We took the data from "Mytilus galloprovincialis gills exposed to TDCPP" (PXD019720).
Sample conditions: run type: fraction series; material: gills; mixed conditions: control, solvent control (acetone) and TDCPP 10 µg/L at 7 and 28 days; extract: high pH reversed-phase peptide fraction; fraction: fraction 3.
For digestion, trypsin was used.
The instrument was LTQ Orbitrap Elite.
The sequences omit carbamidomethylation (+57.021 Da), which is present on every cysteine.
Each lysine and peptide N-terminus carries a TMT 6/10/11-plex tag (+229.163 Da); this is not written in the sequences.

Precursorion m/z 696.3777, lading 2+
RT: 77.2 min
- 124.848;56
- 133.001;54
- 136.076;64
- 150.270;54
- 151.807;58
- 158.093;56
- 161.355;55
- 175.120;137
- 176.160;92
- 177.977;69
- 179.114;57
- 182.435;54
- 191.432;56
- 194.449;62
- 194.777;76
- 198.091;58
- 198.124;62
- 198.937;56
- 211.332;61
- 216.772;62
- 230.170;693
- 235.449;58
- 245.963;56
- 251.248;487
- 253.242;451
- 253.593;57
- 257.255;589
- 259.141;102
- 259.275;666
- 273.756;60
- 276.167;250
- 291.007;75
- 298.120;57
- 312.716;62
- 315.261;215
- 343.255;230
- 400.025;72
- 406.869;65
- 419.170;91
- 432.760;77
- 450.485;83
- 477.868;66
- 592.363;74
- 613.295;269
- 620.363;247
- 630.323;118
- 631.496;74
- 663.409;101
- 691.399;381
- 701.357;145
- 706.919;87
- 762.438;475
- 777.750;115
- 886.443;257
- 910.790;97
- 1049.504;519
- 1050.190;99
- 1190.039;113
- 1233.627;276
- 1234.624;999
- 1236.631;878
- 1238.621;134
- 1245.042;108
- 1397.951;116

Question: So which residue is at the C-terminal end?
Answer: R, arginine.

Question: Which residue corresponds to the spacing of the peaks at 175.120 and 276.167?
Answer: Spacing 101.047 -> threonine (T), residue mass 101.048.

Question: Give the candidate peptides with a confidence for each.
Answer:
- LYNAAPGAETR - confident, 99%

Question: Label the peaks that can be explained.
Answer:
- cleaved tag, 230.170
- y10, 1049.504
- b5, 762.438
- b4, 691.399
- y6-NH3, 613.295
- y9, 886.443
- y2, 276.167
- b3, 620.363
- b1, 343.255
- a1, 315.261
- y7, 701.357
- y1, 175.120
- y6, 630.323
- y2-NH3, 259.141
- a4, 663.409
- a3, 592.363
- imm. Y, 136.076
- y1-NH3, 158.093

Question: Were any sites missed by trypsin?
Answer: It has none.

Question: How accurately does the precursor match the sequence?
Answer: The m/z should be 696.3777 in theory, so the error is +0.1 ppm.